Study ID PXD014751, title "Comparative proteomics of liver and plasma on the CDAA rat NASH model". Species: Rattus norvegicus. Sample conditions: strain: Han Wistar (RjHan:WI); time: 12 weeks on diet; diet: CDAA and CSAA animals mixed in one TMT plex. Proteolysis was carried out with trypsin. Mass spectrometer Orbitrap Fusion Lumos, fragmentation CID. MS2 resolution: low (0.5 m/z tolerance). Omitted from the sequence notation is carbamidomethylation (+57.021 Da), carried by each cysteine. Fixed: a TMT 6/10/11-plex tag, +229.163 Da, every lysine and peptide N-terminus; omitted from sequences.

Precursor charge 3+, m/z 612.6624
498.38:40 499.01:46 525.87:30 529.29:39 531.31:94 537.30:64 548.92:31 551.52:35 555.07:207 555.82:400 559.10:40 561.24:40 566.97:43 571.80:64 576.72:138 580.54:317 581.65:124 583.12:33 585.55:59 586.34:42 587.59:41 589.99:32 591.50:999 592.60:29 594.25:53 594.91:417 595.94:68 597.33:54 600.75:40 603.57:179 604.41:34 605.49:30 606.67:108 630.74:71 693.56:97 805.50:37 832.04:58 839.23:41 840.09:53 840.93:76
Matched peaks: 693.56 b_11++, 606.67 prec-H2O+++
Proposed sequence: GKAEGGPSTAAHSAH
How sure: possible, 60%
Competing matches: none found
Measured neutral mass: 1834.965 Da